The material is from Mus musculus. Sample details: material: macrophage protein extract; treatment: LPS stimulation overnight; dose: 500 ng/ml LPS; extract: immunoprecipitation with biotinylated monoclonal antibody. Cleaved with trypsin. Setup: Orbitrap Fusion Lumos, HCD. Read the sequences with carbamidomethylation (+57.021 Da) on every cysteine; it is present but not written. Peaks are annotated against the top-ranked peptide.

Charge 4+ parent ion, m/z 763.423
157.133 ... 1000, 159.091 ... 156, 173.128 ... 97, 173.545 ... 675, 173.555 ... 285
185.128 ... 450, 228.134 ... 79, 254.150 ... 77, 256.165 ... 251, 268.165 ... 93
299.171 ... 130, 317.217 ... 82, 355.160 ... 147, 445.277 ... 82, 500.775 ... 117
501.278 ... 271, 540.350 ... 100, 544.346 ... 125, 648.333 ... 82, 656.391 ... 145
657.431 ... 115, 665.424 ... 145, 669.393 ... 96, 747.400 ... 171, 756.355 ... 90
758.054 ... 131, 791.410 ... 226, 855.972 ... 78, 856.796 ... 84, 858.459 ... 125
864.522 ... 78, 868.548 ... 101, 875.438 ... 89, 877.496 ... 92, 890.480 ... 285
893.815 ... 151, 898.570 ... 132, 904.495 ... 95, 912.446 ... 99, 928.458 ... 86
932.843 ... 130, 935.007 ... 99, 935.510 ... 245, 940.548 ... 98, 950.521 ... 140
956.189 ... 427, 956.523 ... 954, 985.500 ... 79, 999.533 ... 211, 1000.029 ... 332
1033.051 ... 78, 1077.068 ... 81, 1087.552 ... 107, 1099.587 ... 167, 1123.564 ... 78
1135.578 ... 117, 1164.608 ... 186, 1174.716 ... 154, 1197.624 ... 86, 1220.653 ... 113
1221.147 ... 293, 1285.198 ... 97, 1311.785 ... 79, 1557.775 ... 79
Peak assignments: y3 (317.217) | y4 (445.277) | y5 (544.346) | y6 (657.431) | y8 (898.570) | y10 (1174.716) | y11 (1311.785) | y11²⁺ (656.391) | y15²⁺ (877.496) | y16²⁺ (935.007) | y17²⁺ (999.533) | y19²⁺ (1099.587) | y21²⁺ (1220.653) | y22³⁺ (856.796) | y25³⁺ (956.189) | b2 (185.128) | b3 (256.165) | b9 (940.548) | b19²⁺ (1077.068) | b21²⁺ (1197.624) | a2 (157.133) | internal AVQ (299.171) | y25³⁺ isotope (956.523) | y17²⁺ isotope (1000.029) | y21²⁺ isotope (1221.147)
Sequence: AIAVQKLESLEDDDVLHYLLQLVQAVK
Posterior probability: 0.99
Alternatives: none
Modified residues: none
Theoretical neutral mass: 3049.6700 Da
Bond coverage: 16 of 26
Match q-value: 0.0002
Precursor neutral mass: 3049.663 Da